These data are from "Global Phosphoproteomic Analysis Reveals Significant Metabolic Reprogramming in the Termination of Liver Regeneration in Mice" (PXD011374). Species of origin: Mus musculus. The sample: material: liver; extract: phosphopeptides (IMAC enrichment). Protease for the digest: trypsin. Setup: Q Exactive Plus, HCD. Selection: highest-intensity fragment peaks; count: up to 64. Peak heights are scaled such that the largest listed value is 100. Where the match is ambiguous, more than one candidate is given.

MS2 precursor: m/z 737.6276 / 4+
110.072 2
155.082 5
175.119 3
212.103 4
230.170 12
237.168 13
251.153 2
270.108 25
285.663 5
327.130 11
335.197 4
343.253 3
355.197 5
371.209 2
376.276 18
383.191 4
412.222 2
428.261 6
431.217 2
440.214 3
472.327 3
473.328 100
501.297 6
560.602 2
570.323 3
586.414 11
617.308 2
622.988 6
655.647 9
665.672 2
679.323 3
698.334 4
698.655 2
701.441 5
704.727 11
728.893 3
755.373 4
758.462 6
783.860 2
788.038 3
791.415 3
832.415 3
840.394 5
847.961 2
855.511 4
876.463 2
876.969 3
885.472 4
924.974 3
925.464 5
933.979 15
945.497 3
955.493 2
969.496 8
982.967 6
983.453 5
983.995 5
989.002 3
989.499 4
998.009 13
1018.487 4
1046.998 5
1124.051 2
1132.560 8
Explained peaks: [(376.276, "y1"), (473.328, "y2"), (237.168, "y2^2+"), (586.414, "y3"), (701.441, "y4"), (758.462, "y5"), (855.511, "y6"), (428.261, "y6^2+"), (501.297, "b2"), (251.153, "b2^2+"), (783.860, "b12^2+"), (840.394, "b13^2+"), (560.602, "b13^3+"), (617.308, "b15^3+"), (982.967, "b16^2+"), (655.647, "b16^3+"), (1018.487, "b17^2+"), (679.323, "b17^3+"), (1046.998, "b18^2+"), (698.334, "b18^3+"), (788.038, "b21^3+"), (570.323, "b3-H3PO4"), (285.663, "b3-H3PO4^2+"), (335.197, "b4-H3PO4^2+"), (969.496, "b8-H3PO4"), (791.415, "b13-H3PO4^2+"), (847.961, "b14-H3PO4^2+"), (876.463, "b15-H3PO4^2+"), (933.979, "b16-H3PO4^2+"), (998.009, "b18-H3PO4^2+"), (1132.560, "b21-H3PO4^2+"), (155.082, "int. GP"), (212.103, "int. GPG"), (270.108, "int. PGD"), (327.130, "int. GPGD"), (383.191, "int. PGDL"), (230.170, "cleaved tag"), (876.969, "b15-H3PO4^2+ isotope")]
Candidates: {"[+229.1629]-RDS[+79.9663]VGGEGDREVLLGDAGPGDLPK[+229.1629]": "99%"}
Calculated monoisotopic mass: 2946.4854 Da
Precursor error: -1.4 ppm
Matched intensity: 78%
Backbone bonds with an ion: 12 of 23
Order not fixed by the main ion series: R1-D2, S3-V12, L14-G15